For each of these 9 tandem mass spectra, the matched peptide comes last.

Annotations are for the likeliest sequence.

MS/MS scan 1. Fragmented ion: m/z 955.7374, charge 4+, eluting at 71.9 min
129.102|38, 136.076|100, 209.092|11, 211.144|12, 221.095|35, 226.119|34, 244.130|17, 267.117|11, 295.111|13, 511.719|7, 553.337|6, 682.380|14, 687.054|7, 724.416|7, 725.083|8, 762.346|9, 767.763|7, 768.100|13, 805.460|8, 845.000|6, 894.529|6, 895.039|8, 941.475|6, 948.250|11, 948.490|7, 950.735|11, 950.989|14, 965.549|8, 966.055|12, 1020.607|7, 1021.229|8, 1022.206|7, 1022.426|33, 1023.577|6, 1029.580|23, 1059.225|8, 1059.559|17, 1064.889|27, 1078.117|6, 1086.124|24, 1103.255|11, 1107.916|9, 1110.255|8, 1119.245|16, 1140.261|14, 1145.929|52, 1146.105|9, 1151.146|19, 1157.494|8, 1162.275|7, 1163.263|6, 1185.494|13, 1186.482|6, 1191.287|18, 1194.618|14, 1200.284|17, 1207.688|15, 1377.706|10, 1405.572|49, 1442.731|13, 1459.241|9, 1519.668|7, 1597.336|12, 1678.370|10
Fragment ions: 136.076 -> imm(Y); 211.144 -> internal-PL; 221.095 -> y2; 226.119 -> b2-H2O; 244.130 -> b2; 267.117 -> internal-YM-CO; 295.111 -> internal-YM; 553.337 -> b5; 682.380 -> b6; 725.083 -> b18+++; 762.346 -> internal-PETRYD; 767.763 -> b19+++; 768.100 -> b19+++ isotope; 805.460 -> b20+++; 845.000 -> b14++; 894.529 -> b15++; 895.039 -> b15++ isotope; 950.989 -> p-H2O++++; 1020.607 -> b9; 1059.225 -> b26+++; 1059.559 -> b26+++ isotope; 1078.117 -> b18-H2O++; 1145.929 -> b28+++; 1151.146 -> b19++; 1200.284 -> b29+++; 1207.688 -> b20++; 1405.572 -> y11
First choice: DKPLVEPIKHKKFQVQEQQLPETRYDMEYMA with an M+1 precursor
Certainty: 0.90
Monoisotopic mass: 3817.9172 Da
Protein: 116 kDa U5 small nuclear ribonucleoprotein component (LOC113494621, A0A7E5VKK1)
Residues: 90-120
Observed mass: 3818.920 Da (M+1 peak)
Order not shown by the fragments: D1-K2, P3-V5, P7-K9, H10-Q14, Q16-Q18, P21-D26, M27-E28, M30-A31

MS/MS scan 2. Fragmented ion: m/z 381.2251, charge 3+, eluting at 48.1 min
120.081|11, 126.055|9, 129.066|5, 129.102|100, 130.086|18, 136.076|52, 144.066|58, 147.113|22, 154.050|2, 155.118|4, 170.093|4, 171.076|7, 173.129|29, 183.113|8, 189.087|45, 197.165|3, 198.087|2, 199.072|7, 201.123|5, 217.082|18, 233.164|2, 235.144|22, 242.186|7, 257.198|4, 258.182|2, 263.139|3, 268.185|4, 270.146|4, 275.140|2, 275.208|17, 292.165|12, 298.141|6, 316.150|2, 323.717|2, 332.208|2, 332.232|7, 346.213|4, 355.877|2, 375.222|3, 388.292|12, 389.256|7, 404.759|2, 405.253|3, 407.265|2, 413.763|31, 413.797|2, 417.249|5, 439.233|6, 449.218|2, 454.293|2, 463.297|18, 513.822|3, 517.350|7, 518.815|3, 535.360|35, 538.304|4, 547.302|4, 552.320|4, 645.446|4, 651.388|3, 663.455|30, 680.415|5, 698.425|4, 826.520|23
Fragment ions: 120.081 -> imm(F); 129.102 -> y1-H2O; 130.086 -> y1-NH3; 136.076 -> imm(Y); 147.113 -> y1; 173.129 -> internal-TV-CO; 183.113 -> internal-TV-H2O; 189.087 -> a2; 199.072 -> b2-H2O; 201.123 -> internal-TV; 217.082 -> b2; 235.144 -> internal-VY-CO; 242.186 -> internal-LK; 257.198 -> y2-H2O; 258.182 -> y2-NH3; 263.139 -> internal-VY; 268.185 -> y4++; 275.208 -> y2; 292.165 -> internal-YK; 298.141 -> b3-H2O; 316.150 -> b3; 323.717 -> y5-NH3++; 332.232 -> y5++; 375.222 -> p-H2O+++; 388.292 -> y3; 389.256 -> internal-KFL; 405.253 -> y6-NH3++; 413.763 -> y6++; 439.233 -> internal-YKF; 463.297 -> y7++; 513.822 -> y8++; 517.350 -> y4-H2O; 535.360 -> y4; 538.304 -> internal-VYKF; 552.320 -> internal-YKFL; 663.455 -> y5; 826.520 -> y6
First choice: DTVYKFLKK
Certainty: 0.99
Monoisotopic mass: 1140.6543 Da
Error: -0.7 ppm
Protein: Single-stranded DNA-binding protein, mitochondrial (LOC113508427, A0A7E5X262)
Residues: 95-103
Observed mass: 1140.653 Da
Order not shown by the fragments: none

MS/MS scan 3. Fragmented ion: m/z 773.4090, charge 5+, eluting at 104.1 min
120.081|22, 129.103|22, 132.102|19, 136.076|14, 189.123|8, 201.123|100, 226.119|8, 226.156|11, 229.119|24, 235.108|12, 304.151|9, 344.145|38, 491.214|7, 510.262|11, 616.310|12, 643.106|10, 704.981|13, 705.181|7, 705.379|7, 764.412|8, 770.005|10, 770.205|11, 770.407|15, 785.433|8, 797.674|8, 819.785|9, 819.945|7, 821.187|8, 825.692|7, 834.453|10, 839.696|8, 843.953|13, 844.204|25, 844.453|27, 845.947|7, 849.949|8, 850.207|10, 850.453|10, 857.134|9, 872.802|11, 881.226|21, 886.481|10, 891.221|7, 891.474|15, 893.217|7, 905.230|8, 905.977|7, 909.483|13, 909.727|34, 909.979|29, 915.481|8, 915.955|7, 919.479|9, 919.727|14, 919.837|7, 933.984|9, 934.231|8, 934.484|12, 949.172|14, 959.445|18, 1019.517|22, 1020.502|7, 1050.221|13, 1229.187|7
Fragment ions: 120.081 -> imm(F); 132.102 -> y1; 136.076 -> imm(Y); 189.123 -> y2; 201.123 -> a2; 229.119 -> b2; 304.151 -> y3; 344.145 -> b3; 491.214 -> b4; 510.262 -> y9++; 616.310 -> internal-PKQDF; 770.005 -> p-NH3^5; 770.205 -> p-NH3^5 isotope; 770.407 -> p-NH3^5 2nd isotope; 819.785 -> y21+++; 919.837 -> y24+++; 959.445 -> b8; 1019.517 -> y9; 1229.187 -> y21++
First choice: DIDFPKQDFTAQEKEALQRILKQTPNNKVYN[+0.9840]GL
Certainty: 0.85
Monoisotopic mass: 3861.9901 Da
Error: +4.8 ppm
Protein: DnaJ homolog shv (LOC113493285, A0A7E5VFE9)
Residues: 321-353
Observed mass: 3862.009 Da
Order not shown by the fragments: D1-I2, P5-D8, T10-Q12, E13-T24, P25-Y30

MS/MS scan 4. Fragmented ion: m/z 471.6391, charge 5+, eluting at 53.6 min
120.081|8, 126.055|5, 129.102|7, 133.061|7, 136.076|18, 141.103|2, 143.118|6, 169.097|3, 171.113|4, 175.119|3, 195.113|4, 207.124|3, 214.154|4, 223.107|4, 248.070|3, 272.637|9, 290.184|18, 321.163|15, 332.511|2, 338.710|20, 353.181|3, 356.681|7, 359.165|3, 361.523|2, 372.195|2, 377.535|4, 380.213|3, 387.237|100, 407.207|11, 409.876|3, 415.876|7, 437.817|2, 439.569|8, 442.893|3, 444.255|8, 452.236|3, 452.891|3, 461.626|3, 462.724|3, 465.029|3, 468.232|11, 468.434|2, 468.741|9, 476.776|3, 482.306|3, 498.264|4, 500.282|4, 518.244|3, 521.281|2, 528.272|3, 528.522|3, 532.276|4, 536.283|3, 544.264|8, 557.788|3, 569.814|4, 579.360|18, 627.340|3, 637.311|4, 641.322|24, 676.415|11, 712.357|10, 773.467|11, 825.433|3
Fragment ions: 136.076 -> imm(Y); 175.119 -> y1; 248.070 -> a2; 272.637 -> y4++; 321.163 -> y5++; 356.681 -> y6++; 407.207 -> y3; 462.724 -> b8++; 468.232 -> p-NH3^5; 468.434 -> p-NH3^5 isotope; 468.741 -> y8-NH3++; 532.276 -> y9-H2O++; 544.264 -> y4; 637.311 -> b11++; 641.322 -> y5; 712.357 -> y6; 825.433 -> y7
First choice: DC[+57.0215]HGRGLKVSYQQIAPHMTR
Certainty: 0.90
Monoisotopic mass: 2353.1532 Da
Error: +2.5 ppm
Protein: DnaJ homolog subfamily A member 2-like (LOC113501015, A0A7E5WAV9)
Residues: 155-174
Observed mass: 2353.159 Da
Order not shown by the fragments: D1-K8, V9-Y11, M18-T19

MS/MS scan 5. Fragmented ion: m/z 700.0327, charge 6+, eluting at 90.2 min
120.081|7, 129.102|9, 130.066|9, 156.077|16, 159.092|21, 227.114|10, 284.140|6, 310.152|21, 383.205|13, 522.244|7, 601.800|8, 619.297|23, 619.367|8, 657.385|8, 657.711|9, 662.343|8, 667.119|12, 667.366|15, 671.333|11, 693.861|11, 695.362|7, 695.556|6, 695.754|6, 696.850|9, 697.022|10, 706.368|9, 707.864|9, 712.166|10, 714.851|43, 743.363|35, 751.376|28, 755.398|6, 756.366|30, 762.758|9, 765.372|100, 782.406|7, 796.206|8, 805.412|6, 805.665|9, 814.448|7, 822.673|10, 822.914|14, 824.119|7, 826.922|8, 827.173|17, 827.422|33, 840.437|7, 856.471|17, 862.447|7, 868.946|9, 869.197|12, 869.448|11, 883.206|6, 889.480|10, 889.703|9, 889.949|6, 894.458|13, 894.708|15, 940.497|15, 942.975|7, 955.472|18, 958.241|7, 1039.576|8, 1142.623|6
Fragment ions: 159.092 -> imm(W); 284.140 -> internal-PW; 383.205 -> y4; 601.800 -> b10++; 657.385 -> y18+++; 671.333 -> y6; 714.851 -> b12++; 756.366 -> b13-H2O++; 765.372 -> b13++; 814.448 -> y15-H2O++; 824.119 -> y21+++; 827.422 -> y8; 856.471 -> y22+++; 940.497 -> y9; 955.472 -> b16++; 1039.576 -> y10; 1142.623 -> y20++
First choice: DTRLALC[+57.0215]ERSPETPPWWQPARHDKLLVLGVC[+57.0215]KHGLG with an M+2 precursor
Certainty: 0.85
Monoisotopic mass: 4192.1575 Da
Protein: Chromodomain-helicase-DNA-binding protein 7 (LOC113501251, A0A7E5WBN9)
Residues: 2677-2712
Observed mass: 4194.153 Da (M+2 peak)
Order not shown by the fragments: D1-S10, P11-E12, W17-Q18, P19-L26, G29-V30, C31-K32, H33-G36

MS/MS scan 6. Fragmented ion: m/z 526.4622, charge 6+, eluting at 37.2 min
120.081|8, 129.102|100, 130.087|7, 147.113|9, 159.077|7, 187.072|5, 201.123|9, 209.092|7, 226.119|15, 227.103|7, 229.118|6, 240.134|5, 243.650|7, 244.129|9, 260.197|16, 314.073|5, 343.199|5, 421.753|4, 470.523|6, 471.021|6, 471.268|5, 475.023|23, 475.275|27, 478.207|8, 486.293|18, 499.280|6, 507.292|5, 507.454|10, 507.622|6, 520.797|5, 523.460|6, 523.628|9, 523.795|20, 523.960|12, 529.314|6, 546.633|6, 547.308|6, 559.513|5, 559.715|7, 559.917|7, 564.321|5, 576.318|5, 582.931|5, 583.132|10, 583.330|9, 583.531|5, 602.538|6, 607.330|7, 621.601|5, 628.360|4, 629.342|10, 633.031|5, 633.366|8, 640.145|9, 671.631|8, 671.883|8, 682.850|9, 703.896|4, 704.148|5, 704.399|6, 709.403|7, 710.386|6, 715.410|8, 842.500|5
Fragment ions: 129.102 -> y1-H2O; 130.087 -> y1-NH3; 147.113 -> y1; 226.119 -> b2-H2O; 227.103 -> b2-NH3; 243.650 -> y4++; 244.129 -> b2; 260.197 -> y2; 343.199 -> b3; 421.753 -> y7++; 486.293 -> y4; 507.292 -> y26^6; 507.454 -> y26^6 isotope; 507.622 -> y26^6 2nd isotope; 523.460 -> p-H2O^6; 523.628 -> p-NH3^6; 523.795 -> p-NH3^6 isotope; 523.960 -> p-NH3^6 2nd isotope; 529.314 -> y9++; 629.342 -> b11++; 633.031 -> y16+++; 633.366 -> y16+++ isotope; 842.500 -> y7
First choice: DKVEAKTEKVEPRVEKTESKVEKPEIK
Certainty: 0.90
Monoisotopic mass: 3152.7293 Da
Error: +0.1 ppm
Protein: Uncharacterized protein LOC113496134 (LOC113496134, A0A7E5VRY9)
Residues: 819-845
Observed mass: 3152.730 Da
Order not shown by the fragments: E4-E11, P12-E18, S19-K20, V21-K23, P24-E25

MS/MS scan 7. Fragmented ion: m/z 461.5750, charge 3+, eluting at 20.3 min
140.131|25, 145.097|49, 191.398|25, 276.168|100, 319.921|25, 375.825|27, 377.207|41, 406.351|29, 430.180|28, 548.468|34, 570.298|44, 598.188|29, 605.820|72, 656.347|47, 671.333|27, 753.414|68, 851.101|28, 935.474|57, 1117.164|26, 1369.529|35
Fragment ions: 145.097 -> a2; 276.168 -> y2; 570.298 -> y12++; 605.820 -> y13++; 656.347 -> b8
First choice: ATAGGARAAPAPDTR
Certainty: 0.90
Monoisotopic mass: 1381.7062 Da
Error: -2.2 ppm
Protein: ubiquitinyl hydrolase 1 (LOC113501340, A0A7E5WC24)
Residues: 687-701
Observed mass: 1381.703 Da
Order not shown by the fragments: A1-T2, G4-A8, A9-D13, T14-R15

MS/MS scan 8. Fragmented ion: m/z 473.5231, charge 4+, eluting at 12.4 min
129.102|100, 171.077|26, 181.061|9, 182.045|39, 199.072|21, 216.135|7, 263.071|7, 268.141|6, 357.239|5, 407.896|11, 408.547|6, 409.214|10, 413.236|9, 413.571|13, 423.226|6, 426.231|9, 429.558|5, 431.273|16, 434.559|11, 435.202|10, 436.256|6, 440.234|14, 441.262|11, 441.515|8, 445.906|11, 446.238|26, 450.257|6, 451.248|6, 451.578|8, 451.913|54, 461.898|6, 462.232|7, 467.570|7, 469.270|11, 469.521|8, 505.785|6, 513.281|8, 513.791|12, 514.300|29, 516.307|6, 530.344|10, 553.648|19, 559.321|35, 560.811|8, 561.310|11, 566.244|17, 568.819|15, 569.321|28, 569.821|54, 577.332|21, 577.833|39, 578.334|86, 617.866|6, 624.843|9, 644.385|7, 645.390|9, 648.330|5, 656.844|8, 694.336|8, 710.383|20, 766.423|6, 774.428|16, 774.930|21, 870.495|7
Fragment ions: 216.135 -> b2; 435.202 -> y3; 469.270 -> p-NH3++++; 469.521 -> p-NH3++++ isotope; 559.321 -> y13+++; 566.244 -> y4; 694.336 -> y5; 710.383 -> y11++; 774.428 -> y12++; 774.930 -> y12++ isotope
First choice: SKKKLARQKEKMMRE
Certainty: 0.90
Monoisotopic mass: 1890.0655 Da
Error: -1.2 ppm
Protein: Large ribosomal subunit protein uL22 (LOC113503318, A0A7E5WJV7)
Residues: 173-187
Observed mass: 1890.063 Da
Order not shown by the fragments: S1-K2, L5-E10, M13-E15

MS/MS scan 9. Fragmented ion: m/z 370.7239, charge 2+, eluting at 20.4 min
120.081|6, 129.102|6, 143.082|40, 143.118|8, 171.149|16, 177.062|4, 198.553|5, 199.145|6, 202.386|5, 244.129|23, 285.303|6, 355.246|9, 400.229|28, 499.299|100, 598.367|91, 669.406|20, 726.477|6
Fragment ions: 143.082 -> b2; 171.149 -> internal-VV-CO; 199.145 -> internal-VV; 244.129 -> y2; 355.246 -> internal-VVR; 400.229 -> y3; 499.299 -> y4; 598.367 -> y5; 669.406 -> y6
First choice: AAVVRPQ
Certainty: 0.99
Monoisotopic mass: 739.4341 Da
Error: -1.1 ppm
Protein: Ataxin-2-like protein (LOC113495904, A0A7E5VQT9)
Residues: 251-257
Observed mass: 739.433 Da
Order not shown by the fragments: P6-Q7

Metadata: Organism of origin: Trichoplusia ni. Sample details: strain: High Five cells; material: purified recombinant human UBR4/KCMF1/CALM1 complex with copurified insect proteins; extract: HisTrap affinity and size-exclusion purification. Digestion enzyme: Asp-N. The fragmentation method was HCD, and the measurements were made on Orbitrap Exploris 480.